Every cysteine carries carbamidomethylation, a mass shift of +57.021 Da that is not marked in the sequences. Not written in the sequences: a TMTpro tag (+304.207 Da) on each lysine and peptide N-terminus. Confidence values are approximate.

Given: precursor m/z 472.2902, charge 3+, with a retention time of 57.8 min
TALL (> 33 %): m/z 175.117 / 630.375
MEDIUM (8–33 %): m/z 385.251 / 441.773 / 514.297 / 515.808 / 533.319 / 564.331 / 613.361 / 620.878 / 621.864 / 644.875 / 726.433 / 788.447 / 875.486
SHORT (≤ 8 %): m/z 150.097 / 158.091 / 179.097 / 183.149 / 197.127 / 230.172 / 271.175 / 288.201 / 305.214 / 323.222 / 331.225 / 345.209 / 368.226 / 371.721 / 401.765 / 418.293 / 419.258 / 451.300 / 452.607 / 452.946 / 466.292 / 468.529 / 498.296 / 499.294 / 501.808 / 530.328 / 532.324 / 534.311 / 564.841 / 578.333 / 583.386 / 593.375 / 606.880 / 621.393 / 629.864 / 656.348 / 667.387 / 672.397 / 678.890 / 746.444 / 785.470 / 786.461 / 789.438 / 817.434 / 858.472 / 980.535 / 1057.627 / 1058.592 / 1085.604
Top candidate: LDRLVEPLR
ID confidence: 99%
Also possible: none found
Theoretical neutral mass: 1413.8628 Da
Precursor error: -9.9 ppm
Explained intensity: 43%
Backbone bonds with an ion: 8 of 8
Observed mass: 1413.849 Da
Peak annotations: 175.117 y1+; 288.201 y2+; 385.251 y3+; 514.297 y4+; 613.361 y5+; 726.433 y6+; 441.773 y7++; 499.294 y8++; 418.293 b1+; 533.319 b2+; 345.209 b3++; 515.808 b6++; 564.331 b7++; 620.878 b8++; 158.091 y1-NH3+; 271.175 y2-NH3+; 368.226 y3-NH3+; 980.535 y8-NH3+; 672.397 b3-NH3+; 785.470 b4-NH3+; 466.292 prec-H2O+++; 498.296 int. RLVE; 305.214 cleaved tag

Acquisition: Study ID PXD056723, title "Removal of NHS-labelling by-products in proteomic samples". The study covers Homo sapiens and Bos taurus. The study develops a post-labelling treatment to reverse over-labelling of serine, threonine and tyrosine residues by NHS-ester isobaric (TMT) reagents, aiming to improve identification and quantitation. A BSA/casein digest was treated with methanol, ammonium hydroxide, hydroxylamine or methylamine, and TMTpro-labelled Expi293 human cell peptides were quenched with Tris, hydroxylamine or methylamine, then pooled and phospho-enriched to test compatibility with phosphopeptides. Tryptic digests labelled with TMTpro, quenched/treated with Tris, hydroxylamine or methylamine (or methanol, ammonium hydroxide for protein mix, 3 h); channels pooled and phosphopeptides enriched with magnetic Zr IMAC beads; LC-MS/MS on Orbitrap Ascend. Experimental condition: strain: Expi293; material: cell line tryptic peptides; treatment: Tris quench. The protease here was trypsin. Instrument used: Orbitrap Ascend. Fragmentation used: HCD.